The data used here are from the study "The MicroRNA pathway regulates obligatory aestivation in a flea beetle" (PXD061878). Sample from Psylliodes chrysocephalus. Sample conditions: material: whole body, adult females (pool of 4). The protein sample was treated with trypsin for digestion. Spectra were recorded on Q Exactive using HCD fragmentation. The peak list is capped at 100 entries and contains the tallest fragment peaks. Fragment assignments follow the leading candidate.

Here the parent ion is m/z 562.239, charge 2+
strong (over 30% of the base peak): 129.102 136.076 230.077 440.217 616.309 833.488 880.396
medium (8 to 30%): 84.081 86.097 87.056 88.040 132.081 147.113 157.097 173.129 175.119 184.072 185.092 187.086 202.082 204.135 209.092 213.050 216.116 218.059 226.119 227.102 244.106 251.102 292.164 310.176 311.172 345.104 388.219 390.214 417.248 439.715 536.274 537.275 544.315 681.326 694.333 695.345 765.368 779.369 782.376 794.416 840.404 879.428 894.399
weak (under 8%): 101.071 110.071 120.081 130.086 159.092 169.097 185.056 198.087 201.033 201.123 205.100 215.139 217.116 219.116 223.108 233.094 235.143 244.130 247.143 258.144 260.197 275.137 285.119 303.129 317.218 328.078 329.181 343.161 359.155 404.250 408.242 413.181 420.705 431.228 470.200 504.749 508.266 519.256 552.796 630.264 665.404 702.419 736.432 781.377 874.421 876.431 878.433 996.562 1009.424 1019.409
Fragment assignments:
y1 +K	147.11
y2 +G	204.14
y3 +W	390.21
y4 +E	519.26
y5 +P	616.31
y6 +Y	779.37
y7 +D	894.40
y8 +D	1009.42
b2 +ND	230.08
b3 +D	345.10
y1-H2O	129.10
y1-NH3	130.09
b2-NH3	213.05
b3-NH3	328.08
a1	87.06
a2	202.08
internal PEW	413.18
internal PEWG	470.20
imm. K-NH3	84.08
imm. D	88.04
imm. Y	136.08
imm. W	159.09
Peptide: NDDYPEWGK
Chance of being right: 0.99
PTMs: none
Molecular formula: C50H66N12O18
Theoretical neutral mass: 1122.4618 Da
Intensity explained: 38%
Source protein: Sterol carrier protein 2 (PSYICH_LOCUS1691, A0A9P0CAQ4)